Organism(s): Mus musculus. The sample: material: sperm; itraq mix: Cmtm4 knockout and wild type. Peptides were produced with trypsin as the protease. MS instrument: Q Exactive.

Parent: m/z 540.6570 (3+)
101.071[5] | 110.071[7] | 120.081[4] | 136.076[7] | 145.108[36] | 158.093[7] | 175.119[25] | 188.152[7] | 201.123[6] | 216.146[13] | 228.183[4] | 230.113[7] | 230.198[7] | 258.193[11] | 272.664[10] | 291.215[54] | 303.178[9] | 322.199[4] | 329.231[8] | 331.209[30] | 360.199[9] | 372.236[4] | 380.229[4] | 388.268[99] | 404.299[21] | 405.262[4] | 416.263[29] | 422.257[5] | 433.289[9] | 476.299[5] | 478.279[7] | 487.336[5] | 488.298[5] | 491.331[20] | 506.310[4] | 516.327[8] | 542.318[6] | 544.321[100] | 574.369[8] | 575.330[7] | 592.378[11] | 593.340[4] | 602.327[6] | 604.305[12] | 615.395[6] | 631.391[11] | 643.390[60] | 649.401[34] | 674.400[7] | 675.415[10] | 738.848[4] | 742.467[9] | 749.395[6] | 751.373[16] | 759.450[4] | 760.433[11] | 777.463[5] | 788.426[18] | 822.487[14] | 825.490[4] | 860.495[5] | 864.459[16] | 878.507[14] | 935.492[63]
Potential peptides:
  (itraq4)-GTIQVVTQGTSLK(itraq4): 0.99
Chemical formula: C65[13C]6H126N18[15N]2O22
Precursor mass error: -0.4 ppm
Share of listed intensity explained: 59%
Cleavages seen: 11 of 12
Precursor neutral mass: 1618.949 Da
Labelled peaks:
101.071[5] [imm(Q)] | 110.071[7] [?] | 120.081[4] [?] | 136.076[7] [?] | 145.108[36] [tag ion] | 158.093[7] [?] | 175.119[25] [?] | 188.152[7] [?] | 201.123[6] [int(VT)] | 216.146[13] [?] | 228.183[4] [?] | 230.113[7] [int(TQ)] | 230.198[7] [?] | 258.193[11] [?] | 272.664[10] [?] | 291.215[54] [y1] | 303.178[9] [b2] | 322.199[4] [?] | 329.231[8] [?] | 331.209[30] [?] | 360.199[9] [?] | 372.236[4] [?] | 380.229[4] [y6-18^2+] | 388.268[99] [a3] | 404.299[21] [y2] | 405.262[4] [?] | 416.263[29] [b3] | 422.257[5] [?] | 433.289[9] [?] | 476.299[5] [?] | 478.279[7] [?] | 487.336[5] [?] | 488.298[5] [?] | 491.331[20] [y3] | 506.310[4] [?] | 516.327[8] [a4] | 542.318[6] [?] | 544.321[100] [b4] | 574.369[8] [y4-18] | 575.330[7] [?] | 592.378[11] [y4] | 593.340[4] [?] | 602.327[6] [?] | 604.305[12] [?] | 615.395[6] [a5] | 631.391[11] [y5-18] | 643.390[60] [b5] | 649.401[34] [y5] | 674.400[7] [?] | 675.415[10] [?] | 738.848[4] [?] | 742.467[9] [?] | 749.395[6] [?] | 751.373[16] [?] | 759.450[4] [y6-18] | 760.433[11] [y6-17] | 777.463[5] [y6] | 788.426[18] [?] | 822.487[14] [?] | 825.490[4] [b7-18] | 860.495[5] [y7-18] | 864.459[16] [?] | 878.507[14] [y7] | 935.492[63] [?]